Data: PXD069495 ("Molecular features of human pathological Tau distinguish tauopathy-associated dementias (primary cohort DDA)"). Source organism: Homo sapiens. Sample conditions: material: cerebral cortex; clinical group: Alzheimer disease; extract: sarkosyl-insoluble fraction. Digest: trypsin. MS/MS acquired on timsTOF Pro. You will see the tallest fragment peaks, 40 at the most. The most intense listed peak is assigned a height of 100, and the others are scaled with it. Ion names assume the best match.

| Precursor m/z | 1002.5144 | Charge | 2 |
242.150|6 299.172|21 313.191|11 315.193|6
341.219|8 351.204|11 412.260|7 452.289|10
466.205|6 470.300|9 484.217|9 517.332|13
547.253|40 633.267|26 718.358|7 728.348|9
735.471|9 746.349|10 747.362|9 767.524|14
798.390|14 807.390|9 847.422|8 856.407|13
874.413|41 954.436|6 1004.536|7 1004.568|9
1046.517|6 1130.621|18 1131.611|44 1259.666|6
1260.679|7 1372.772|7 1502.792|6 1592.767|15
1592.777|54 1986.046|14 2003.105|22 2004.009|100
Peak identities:
m/z 351.204: y3
m/z 452.289: internal LQPL
m/z 484.217: b7-H2O
m/z 633.267: b8
m/z 718.358: a9
m/z 728.348: b9-H2O
m/z 746.349: b9
m/z 807.390: y7
m/z 856.407: b10-H2O
m/z 874.413: b10
m/z 954.436: b11-NH3
m/z 1130.621: y10
m/z 1502.792: y13
Possible peptides:
- AGGSASAMLQPLLDNQVGFK (confidence 0.90)
Modifications: none | Matched intensity: 27% | Bond coverage: 6 of 19 | Observed mass: 2003.014 Da | Order not fixed by the main ion series: A1-A7, P11-L13, D14-V17, G18-K20